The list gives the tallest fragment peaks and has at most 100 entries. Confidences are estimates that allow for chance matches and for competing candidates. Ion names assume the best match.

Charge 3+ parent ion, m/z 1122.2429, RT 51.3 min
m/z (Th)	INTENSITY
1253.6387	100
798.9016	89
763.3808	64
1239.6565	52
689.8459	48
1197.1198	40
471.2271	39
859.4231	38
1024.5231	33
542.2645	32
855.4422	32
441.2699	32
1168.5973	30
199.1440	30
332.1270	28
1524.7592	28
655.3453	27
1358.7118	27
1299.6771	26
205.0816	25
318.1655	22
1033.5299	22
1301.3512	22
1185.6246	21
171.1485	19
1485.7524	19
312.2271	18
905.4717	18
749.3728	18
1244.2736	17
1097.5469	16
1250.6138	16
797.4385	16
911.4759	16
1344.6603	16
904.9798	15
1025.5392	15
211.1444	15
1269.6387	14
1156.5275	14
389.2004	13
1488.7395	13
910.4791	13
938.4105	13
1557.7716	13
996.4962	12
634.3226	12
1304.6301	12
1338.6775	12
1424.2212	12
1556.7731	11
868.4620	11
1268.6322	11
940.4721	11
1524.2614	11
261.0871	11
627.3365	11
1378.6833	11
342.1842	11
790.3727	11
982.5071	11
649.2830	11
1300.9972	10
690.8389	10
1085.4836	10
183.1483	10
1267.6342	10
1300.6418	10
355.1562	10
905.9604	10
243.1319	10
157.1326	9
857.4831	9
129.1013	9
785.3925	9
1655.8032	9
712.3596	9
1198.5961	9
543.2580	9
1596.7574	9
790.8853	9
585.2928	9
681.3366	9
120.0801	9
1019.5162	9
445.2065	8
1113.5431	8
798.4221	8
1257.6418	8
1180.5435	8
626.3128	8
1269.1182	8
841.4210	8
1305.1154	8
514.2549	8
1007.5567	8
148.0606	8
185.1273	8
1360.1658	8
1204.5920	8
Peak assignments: imm. F = 120.0801; y_1 = 148.0606; internal AI-CO = 157.1326; a_2 = 171.1485; internal IP-CO = 183.1483; internal AI = 185.1273; b_2 = 199.1440; y_2 = 205.0816; internal IP = 211.1444; internal LE = 243.1319; b_3 = 312.2271; y_3 = 318.1655; internal MEA = 332.1270; internal PIM = 342.1842; y_4 = 389.2004; b_4 = 441.2699; internal PIME = 471.2271; internal WNGR = 514.2549; internal PIMEA = 542.2645; y_6 = 649.2830; internal PIMEAL = 655.3453; b_12-NH3^2 = 681.3366; b_12^2 = 689.8459; b_13^2 = 763.3808; b_14-NH3^2 = 790.3727; b_14^2 = 798.9016; y_8-H2O = 841.4210; b_15^2 = 855.4422; y_8 = 859.4231; b_16^2 = 904.9798; b_8 = 910.4791; y_17-H2O^2 = 911.4759; b_9 = 1024.5231; b_18^2 = 1033.5299; y_11-NH3 = 1168.5973; y_11 = 1185.6246; b_21^2 = 1197.1198; b_11 = 1250.6138; b_22^2 = 1253.6387; y_12 = 1299.6771; b_24^2 = 1358.7118; b_12 = 1378.6833; b_25^2 = 1424.2212; y_13 = 1485.7524; b_26^2 = 1488.7395; b_27^2 = 1524.2614; b_27^2 isotope = 1524.7592; y_14 = 1556.7731; y_14 isotope = 1557.7716
Best hit: VVLEPKEDNPEQFAIVAWNGRIPIMEALGE (99%)
Modifications: none | Chemical formula: C152H238N38O46S | Monoisotopic mass: 3363.7173 Da | Precursor mass error: -3.1 ppm | Bond coverage: 22 of 29 | Protein match: Inositol-1-monophosphatase (Amuc_1242, B2URI2) | Residues: 225-254 | Taxon: Akkermansia muciniphila | Measured neutral mass: 3363.707 Da | Order taken from the database: P5-D8, P10-E11, G20-R21, P23-I24

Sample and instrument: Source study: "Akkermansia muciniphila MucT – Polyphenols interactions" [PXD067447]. Material from Akkermansia muciniphila ATCC BAA-835 was analysed. Sample conditions: strain: MucT (ATCC BAA-835); material: cells; medium: basal medium; treatment: vehicle control; time: 12 h. Proteins were subjected to digestion with trypsin. Fragment spectra were generated by HCD and measured on Orbitrap Exploris 480.